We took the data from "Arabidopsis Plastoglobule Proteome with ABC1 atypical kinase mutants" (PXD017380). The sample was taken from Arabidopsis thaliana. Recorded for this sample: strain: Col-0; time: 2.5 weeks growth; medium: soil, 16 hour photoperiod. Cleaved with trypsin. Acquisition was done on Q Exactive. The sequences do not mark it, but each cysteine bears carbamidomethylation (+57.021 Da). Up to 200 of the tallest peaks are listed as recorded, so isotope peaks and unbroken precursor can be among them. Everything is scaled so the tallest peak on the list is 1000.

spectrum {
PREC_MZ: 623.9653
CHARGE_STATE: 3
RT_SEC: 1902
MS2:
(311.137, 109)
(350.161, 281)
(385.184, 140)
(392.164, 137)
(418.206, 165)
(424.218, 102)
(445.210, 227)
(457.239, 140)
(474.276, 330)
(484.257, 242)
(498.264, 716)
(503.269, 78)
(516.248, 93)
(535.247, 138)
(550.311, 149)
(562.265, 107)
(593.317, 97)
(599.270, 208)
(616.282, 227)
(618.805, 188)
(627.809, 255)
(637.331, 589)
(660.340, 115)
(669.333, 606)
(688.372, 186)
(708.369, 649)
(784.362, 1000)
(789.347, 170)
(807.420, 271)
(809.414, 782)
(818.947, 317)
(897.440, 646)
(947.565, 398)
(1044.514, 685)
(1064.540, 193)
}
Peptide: NGPSLM(ox)PGGSFTAYNNVK
Est. probability: 0.90
PTMs: oxidation on M6; Monoisotopic mass: 1868.8727 Da; Share of listed intensity explained: 28%; Cleavages seen: 4 of 17; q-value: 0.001
Ions assigned: 445.210 (internal PSLM(ox)), 457.239 (y4-NH3), 616.282 (b6), 618.805 (y12-H2O^2), 627.809 (y12^2), 637.331 (y5), 708.369 (y6), 809.414 (y7)